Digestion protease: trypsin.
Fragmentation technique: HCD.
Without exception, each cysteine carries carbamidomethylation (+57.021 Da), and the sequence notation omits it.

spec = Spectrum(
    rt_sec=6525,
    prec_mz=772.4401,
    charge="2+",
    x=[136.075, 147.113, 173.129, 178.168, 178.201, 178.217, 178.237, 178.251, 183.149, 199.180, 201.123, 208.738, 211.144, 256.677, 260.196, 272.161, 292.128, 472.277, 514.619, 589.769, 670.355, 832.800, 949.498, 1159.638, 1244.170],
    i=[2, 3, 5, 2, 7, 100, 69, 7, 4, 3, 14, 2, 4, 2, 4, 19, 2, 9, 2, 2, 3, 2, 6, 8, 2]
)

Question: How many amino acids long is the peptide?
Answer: 14 residues.

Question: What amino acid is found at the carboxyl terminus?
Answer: It is lysine (K).

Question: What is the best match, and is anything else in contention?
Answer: SLALPIYQSVPDLK
Conf.: 99%

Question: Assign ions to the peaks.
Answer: Y immonium at 136.075, y1 at 147.113, a2 at 173.129, b2 at 201.123, y2 at 260.196, b3 at 272.161, y4 at 472.277, y8 at 949.498, y10 at 1159.638

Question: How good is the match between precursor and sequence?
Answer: Calculated m/z: 772.4401; error: -0.1 ppm.

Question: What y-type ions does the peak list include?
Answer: y1, y2, y4, y8 and y10.